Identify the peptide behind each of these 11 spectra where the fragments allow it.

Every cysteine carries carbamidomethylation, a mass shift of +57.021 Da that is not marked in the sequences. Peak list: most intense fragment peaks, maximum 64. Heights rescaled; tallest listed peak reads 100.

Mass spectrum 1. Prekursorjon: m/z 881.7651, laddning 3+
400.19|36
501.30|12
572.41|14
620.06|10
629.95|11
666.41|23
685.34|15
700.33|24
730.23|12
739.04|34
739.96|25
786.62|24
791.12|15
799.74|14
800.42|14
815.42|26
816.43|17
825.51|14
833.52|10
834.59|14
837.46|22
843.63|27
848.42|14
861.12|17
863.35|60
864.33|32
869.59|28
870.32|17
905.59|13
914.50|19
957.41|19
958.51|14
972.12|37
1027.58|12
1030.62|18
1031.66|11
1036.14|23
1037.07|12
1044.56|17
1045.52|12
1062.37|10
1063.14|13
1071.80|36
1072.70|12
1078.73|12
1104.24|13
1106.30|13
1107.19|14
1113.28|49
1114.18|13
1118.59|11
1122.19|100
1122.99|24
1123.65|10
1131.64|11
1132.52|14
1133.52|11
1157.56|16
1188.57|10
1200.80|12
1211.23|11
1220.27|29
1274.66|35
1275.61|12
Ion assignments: none made
Hits: no confident match

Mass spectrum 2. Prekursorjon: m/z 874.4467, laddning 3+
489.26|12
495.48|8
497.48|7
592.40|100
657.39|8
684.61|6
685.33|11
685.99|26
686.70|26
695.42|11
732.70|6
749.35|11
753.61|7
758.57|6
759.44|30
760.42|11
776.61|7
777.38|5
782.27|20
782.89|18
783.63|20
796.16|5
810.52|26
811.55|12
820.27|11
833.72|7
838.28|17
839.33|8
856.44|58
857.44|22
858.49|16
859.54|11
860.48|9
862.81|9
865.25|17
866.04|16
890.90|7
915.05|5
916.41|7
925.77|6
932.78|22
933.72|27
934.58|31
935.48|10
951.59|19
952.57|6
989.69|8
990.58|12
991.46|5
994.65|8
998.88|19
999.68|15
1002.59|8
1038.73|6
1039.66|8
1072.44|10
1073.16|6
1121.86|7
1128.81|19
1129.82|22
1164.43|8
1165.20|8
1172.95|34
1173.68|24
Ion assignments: none made
Hits: unknown

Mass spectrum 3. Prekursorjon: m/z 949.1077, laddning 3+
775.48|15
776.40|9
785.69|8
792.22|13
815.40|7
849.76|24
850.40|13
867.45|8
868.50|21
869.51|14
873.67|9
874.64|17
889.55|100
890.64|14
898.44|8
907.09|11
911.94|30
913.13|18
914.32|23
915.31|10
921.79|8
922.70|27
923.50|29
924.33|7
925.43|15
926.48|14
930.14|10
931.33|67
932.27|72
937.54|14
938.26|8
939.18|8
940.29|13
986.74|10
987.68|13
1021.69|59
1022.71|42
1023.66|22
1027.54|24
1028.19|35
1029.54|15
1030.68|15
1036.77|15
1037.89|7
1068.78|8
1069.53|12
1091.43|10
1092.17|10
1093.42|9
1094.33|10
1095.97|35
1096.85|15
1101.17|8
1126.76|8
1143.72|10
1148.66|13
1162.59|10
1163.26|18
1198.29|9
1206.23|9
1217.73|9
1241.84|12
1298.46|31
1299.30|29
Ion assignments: 775.48 y7+, 874.64 y8+ +V, 987.68 y9+ +L, 1217.73 y11+ +DD, 792.22 y14++ +HDL, 849.76 y15++ +D, 907.09 y16++ +D, 1298.46 y23++, 932.27 b8+, 1148.66 b10+ +TD, 930.14 b16++, 986.74 b17++ +L, 776.40 y7+ 13C
Hits:
* IHNADIHMTDDHDLDDLVDVIEGSR (confidence 95%)
Modifications: none; Chemical formula: C118H185N35O45S; Cleavages seen: 9 of 24; Residues whose order the peaks leave open: I1-H2, N3-M8, H12-L14, D19-R25

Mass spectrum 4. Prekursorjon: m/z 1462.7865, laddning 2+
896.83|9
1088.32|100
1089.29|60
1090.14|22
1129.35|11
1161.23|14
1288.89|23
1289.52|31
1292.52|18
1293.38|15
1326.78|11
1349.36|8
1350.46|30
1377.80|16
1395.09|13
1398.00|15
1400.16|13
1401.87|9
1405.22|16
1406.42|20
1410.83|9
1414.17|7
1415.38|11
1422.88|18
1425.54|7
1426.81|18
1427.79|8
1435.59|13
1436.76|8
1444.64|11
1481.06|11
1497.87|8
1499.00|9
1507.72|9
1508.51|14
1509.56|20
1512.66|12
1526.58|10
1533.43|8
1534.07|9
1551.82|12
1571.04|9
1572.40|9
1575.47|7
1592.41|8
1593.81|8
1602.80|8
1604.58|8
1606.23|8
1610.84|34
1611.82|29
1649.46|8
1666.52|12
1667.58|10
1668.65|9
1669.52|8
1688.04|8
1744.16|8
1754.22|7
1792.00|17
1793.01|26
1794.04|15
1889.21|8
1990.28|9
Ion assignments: none made
Hits: no reliable match

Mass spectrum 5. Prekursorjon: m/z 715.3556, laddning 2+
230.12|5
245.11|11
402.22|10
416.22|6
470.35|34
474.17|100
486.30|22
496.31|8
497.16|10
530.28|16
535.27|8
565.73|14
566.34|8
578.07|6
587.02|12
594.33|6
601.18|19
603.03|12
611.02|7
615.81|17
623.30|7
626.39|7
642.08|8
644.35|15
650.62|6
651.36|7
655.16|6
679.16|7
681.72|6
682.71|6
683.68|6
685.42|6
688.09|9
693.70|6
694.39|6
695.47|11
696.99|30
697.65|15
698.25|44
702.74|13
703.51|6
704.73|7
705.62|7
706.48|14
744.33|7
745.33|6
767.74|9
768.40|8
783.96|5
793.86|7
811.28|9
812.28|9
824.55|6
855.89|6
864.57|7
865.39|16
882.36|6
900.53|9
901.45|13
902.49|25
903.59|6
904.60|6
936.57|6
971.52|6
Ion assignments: 402.22 y3+ +NIR, 530.28 y4+ +Q, 601.18 y5+ +A, 900.53 b8+, 470.35 y8-H2O++, 698.25 b6-H2O+, 811.28 b7-H2O+, 812.28 b7-NH3+, 882.36 b8-H2O+, 230.12 a2+, 587.02 y10++ or b5+, 706.48 precursor-H2O++
Hits:
* EQQSNELAQNIR (confidence 65%)
* another sequence or form (confidence 35%)

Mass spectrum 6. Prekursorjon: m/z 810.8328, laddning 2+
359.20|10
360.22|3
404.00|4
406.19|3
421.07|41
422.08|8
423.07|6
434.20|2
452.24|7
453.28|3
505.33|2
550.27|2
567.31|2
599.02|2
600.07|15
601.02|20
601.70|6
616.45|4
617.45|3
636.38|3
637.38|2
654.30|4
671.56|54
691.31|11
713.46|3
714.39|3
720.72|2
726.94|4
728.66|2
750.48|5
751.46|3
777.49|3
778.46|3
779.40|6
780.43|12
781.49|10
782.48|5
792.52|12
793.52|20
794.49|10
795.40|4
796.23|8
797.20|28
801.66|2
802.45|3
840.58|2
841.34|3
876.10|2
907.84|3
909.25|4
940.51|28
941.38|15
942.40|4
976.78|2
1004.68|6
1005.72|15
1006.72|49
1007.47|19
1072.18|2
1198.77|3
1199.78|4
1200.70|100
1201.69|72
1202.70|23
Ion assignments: none made
Hits: unknown

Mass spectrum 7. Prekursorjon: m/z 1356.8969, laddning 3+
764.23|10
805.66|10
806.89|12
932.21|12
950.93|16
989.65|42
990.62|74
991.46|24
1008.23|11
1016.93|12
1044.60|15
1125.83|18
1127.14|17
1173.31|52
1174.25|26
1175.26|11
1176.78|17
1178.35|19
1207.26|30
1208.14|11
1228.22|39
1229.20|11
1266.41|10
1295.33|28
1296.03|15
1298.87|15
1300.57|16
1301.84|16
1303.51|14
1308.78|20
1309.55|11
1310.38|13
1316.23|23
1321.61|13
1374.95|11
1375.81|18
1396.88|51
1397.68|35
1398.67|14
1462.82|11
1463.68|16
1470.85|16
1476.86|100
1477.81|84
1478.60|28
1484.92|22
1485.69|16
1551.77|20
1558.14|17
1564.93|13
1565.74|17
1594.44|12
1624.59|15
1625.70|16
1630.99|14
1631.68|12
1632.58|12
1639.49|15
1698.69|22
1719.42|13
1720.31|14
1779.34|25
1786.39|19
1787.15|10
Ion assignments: none made
Hits: no confident match

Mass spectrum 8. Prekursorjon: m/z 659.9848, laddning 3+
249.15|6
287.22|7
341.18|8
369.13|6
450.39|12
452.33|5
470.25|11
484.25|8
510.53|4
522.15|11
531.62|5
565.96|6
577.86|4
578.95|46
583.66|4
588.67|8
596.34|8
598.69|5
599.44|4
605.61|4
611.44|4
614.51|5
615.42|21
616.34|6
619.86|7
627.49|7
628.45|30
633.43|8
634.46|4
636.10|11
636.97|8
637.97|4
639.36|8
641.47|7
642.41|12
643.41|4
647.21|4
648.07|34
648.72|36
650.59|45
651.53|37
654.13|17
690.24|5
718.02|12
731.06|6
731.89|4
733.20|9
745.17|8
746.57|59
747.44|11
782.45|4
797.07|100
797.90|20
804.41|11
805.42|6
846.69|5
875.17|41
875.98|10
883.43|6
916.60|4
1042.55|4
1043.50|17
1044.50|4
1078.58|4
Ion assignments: 450.39 y7++, 578.95 y10++ +SGL, 718.02 y12++ +YD, 746.57 y13++ +G, 797.07 y14++ +T, 846.69 y15++ +V, 875.17 y16++ +G, 588.67 b12++, 369.13 b4-NH3+, 470.25 b5-NH3+, 804.41 b8-H2O+, 654.13 precursor-H2O+++
Hits:
* QTGVTGYDSGLPNDQNRR (confidence 90%)
Modifications: none; Chemical formula: C80H128N28O31; Cleavages seen: 8 of 17; Residues whose order the peaks leave open: Q1-T2, Y7-D8, S9-L11, N13-R18

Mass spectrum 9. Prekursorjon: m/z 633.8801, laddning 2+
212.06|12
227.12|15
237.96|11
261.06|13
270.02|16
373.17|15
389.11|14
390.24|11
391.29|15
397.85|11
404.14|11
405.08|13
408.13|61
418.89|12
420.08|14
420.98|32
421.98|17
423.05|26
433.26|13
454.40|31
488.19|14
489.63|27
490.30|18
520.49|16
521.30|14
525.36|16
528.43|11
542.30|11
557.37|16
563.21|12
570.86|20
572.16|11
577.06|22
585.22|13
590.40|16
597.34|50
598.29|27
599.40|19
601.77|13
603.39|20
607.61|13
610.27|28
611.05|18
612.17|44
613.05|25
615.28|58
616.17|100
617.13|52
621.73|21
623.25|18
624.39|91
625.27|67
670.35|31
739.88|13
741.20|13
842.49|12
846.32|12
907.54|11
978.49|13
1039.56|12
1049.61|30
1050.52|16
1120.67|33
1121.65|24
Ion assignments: 670.35 y8+, 597.34 b5+, 907.54 b9+, 978.49 b10+ +A, 1049.61 b11+ +A, 1120.67 b12+ +A, 454.40 b9++ or a4+, 624.39 precursor-H2O++, 1050.52 b11+ 13C, 1121.65 b12+ 13C
Hits:
* IVLRDPAAAAAAK (confidence 70%)
* another sequence or form (confidence 30%)

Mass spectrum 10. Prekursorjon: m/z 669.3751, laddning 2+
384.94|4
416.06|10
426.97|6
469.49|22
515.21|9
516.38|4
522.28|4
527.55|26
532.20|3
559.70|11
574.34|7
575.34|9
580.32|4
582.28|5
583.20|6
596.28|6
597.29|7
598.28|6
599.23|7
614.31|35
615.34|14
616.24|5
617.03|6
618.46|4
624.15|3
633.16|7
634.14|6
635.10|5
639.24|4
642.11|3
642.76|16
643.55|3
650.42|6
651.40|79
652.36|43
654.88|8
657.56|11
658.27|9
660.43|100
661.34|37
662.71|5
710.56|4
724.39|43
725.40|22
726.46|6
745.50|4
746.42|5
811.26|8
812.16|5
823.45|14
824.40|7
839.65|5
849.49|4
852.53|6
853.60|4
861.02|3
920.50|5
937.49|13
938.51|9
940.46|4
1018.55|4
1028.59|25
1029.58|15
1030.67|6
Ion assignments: 724.39 y6+, 823.45 y7+ +V, 416.06 b4+, 515.21 b5+ +V, 614.31 b6+ +V, 937.49 b9+ +PPE, 596.28 b6-H2O+, 597.29 b6-NH3+, 660.43 precursor-H2O++, 516.38 b5+ 13C, 615.34 b6+ 13C, 725.40 y6+ 13C, 824.40 y7+ 13C, 938.51 b9+ 13C
Hits:
* ASEQVVPPEILR (confidence 55%)
* another sequence or form (confidence 45%)

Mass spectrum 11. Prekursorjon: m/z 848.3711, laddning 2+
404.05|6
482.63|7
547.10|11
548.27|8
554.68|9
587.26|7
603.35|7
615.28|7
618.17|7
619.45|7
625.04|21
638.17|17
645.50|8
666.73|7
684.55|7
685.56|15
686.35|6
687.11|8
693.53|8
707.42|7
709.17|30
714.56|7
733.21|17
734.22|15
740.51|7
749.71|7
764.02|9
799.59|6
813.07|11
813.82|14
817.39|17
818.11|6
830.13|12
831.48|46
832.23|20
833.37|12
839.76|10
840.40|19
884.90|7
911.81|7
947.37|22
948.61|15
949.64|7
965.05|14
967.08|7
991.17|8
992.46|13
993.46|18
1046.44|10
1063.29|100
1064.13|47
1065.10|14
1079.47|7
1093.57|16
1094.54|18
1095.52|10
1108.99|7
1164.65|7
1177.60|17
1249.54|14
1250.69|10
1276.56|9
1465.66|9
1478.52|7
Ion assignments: 547.10 y5+, 618.17 y6+ +A, 733.21 y7+ +D, 832.23 y8+ +V, 992.46 y9+ +C, 1093.57 y10+ +T, 1164.65 y11+ +A, 813.07 y15++, 404.05 b4+, 603.35 b6+ +QA, 1478.52 b14+, 687.11 b7-NH3+, 833.37 y8+ 13C
Hits:
* ACGDQATCVDATLDAK (confidence 90%)
Modifications: only the fixed ones; Chemical formula: C66H110N20O28S2; Cleavages seen: 10 of 15; Residues whose order the peaks leave open: C2-D4, T12-D14, A15-K16

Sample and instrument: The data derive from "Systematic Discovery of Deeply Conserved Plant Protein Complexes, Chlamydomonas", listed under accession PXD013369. The analysed material came from Chlamydomonas reinhardtii. Proteolytic enzyme: trypsin. Fragment tolerance: 0.5 m/z.